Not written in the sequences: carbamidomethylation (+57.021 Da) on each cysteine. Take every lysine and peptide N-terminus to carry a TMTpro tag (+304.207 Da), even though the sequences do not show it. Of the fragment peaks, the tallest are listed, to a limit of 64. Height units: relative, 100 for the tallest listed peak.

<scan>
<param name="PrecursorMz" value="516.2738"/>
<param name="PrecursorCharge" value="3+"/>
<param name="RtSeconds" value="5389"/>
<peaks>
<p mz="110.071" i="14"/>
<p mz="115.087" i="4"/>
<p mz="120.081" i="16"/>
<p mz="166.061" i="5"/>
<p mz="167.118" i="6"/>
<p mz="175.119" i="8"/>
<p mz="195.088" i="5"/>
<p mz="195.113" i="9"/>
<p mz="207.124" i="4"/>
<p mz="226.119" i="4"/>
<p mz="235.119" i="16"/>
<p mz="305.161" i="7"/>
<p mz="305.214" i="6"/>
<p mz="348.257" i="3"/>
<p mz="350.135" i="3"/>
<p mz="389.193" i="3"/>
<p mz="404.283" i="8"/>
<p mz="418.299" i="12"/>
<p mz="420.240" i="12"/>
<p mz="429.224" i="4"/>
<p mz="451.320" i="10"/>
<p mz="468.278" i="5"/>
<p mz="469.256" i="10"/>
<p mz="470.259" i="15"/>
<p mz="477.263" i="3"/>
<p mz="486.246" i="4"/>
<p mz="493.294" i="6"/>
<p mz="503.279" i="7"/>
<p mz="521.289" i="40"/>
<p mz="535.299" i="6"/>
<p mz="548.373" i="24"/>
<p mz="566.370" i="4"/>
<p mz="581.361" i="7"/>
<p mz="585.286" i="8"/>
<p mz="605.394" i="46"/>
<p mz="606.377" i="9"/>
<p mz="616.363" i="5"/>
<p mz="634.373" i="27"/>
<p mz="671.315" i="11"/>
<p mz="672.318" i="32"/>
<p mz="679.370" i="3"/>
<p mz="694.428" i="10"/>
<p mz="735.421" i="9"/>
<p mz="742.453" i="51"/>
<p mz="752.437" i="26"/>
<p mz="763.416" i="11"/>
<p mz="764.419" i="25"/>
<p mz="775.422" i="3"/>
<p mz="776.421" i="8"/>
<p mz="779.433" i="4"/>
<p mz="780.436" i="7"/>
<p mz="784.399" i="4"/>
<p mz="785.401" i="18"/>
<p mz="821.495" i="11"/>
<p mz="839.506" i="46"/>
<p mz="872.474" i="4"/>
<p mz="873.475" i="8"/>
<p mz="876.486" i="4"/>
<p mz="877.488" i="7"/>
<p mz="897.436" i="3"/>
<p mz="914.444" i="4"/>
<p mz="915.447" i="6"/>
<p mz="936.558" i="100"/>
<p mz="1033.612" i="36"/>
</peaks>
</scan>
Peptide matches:
1. DTLEISDFFR (99%)
Calculated mass: 1545.8000 Da
Precursor mass error: -0.3 ppm
Cleavages seen: 7 of 9
Source protein: Inositol-trisphosphate 3-kinase A (Itpka, P17105)
Measured neutral mass: 1545.800 Da
Order not fixed by the main ion series: S6-D7
Annotated peaks: y1 +R = 175.119, y3 +FF = 469.256, y5 +SD = 671.315, y6 +I = 784.399, b1 +D = 420.240, b2 +T = 521.289, b3 +L = 634.373, b4 +E = 763.416, y2-NH3 = 305.161, b2-H2O = 503.279, b3-H2O = 616.363, a2 = 493.294, a3 = 606.377, a4 = 735.421, int(SDF) = 350.135, imm F = 120.081, tag ion = 305.214

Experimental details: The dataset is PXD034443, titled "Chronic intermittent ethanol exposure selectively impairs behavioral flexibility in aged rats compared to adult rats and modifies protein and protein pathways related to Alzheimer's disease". The sample originates from Rattus norvegicus. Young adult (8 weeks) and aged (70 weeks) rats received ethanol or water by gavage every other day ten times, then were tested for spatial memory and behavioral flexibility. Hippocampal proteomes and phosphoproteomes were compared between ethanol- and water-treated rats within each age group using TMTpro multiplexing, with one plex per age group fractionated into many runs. Sample details: material: hippocampus; time: aged (70 weeks old at start); tmt mix: ethanol gavage and water gavage rats; fraction: 1. The digest was prepared with trypsin. Spectra from Q Exactive HF.